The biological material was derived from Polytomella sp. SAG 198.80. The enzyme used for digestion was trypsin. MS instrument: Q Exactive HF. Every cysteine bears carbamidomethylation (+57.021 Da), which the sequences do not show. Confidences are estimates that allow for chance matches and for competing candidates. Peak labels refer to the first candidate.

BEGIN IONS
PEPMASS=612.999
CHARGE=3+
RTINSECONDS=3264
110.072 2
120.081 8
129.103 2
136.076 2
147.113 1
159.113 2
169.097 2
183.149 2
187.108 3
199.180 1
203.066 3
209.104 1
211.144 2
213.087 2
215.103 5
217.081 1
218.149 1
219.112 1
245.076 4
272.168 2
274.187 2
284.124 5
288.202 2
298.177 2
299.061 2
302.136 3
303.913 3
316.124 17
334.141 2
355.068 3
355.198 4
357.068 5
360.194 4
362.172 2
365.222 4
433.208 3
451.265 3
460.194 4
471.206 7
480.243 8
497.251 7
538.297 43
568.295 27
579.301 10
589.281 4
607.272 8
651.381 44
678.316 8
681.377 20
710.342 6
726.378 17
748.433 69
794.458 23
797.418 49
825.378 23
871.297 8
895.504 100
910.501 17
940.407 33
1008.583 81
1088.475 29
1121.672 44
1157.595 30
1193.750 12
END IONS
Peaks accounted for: 110.072 immonium H, 187.108 a2, 215.103 b2, 284.124 b3-18, 302.136 b3, 360.194 y3, 497.251 y4, 568.295 y5, 681.377 y6, 794.458 y7, 895.504 y8, 1008.583 y9, 1121.672 y10
Sequence: VDSVDEALLTLLAHNAR
Posterior probability: 0.99
Other contenders: nothing close
Modifications: none
Formula: C79H133N23O27
Calculated monoisotopic mass: 1835.9741 Da
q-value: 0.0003
Precursor neutral mass: 1835.975 Da
Stretches of unproven order: V1-D2, V4-A7, N15-R17
Probably co-isolated: DPSGLHAFDFPLSYLR, 3+, precursor 612.31. Ions: 213.087 b2, 288.202 y2, 451.265 y3, 538.297 y4, 651.381 y5, 678.316 b7, 748.433 y6, 825.378 b8, 940.407 b9, 1157.595 y9